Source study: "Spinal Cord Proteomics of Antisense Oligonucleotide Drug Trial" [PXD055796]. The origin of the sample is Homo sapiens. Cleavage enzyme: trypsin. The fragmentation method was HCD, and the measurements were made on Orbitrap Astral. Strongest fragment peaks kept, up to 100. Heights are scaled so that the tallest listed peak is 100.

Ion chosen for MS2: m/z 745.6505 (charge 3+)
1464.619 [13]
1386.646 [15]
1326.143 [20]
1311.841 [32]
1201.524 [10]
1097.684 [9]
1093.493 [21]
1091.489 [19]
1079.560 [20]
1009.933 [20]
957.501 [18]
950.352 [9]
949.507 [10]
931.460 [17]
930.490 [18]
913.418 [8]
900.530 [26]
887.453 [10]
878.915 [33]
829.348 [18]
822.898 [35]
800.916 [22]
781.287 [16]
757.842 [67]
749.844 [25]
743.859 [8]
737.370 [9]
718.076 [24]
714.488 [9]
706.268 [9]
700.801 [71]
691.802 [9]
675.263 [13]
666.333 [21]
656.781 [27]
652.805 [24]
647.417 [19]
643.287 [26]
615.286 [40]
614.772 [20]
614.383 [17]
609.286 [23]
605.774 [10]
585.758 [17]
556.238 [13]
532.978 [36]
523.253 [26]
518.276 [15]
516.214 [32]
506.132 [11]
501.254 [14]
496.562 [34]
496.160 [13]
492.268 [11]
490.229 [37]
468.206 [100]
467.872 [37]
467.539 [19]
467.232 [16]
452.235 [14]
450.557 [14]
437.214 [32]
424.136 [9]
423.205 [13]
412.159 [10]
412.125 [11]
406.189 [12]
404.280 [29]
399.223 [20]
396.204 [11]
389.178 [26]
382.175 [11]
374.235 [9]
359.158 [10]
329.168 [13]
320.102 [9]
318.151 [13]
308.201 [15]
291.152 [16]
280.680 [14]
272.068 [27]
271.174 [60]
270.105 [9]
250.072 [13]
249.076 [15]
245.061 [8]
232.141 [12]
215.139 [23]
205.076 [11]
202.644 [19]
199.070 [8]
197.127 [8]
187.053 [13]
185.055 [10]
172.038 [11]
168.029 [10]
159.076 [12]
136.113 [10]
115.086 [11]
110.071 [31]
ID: [TMTpro]-VHTEC[Carbamidomethyl]C[Carbamidomethyl]HGDLLEC[Carbamidomethyl]ADD
Match confidence: 99%
Competing matches: none
Mods: a TMTpro tag on the N-terminus, carbamidomethylation on C5, carbamidomethylation on C6 and carbamidomethylation on C13 | Elemental formula: C83[13C]7H140N24[15N]2O34S3 | Calculated monoisotopic mass: 2233.9363 Da | Bonds covered: 7 of 15 | From protein: Albumin (ALB, P02768) | Residues: 265-280 | Protein's organism: Homo sapiens | Specificity: one end was not made by the enzyme | Order not shown by the fragments: T3-C5, L10-D16
Assigned peaks: 404.280 is b(1), 271.174 is b(2)++, 931.460 is b(5), 1091.489 is b(6), 614.772 is b(7)++, 643.287 is b(8)++, 700.801 is b(9)++, 605.774 is b(7)-H2O++, 691.802 is b(9)-H2O++, 614.383 is a(3), 110.071 is Imm-H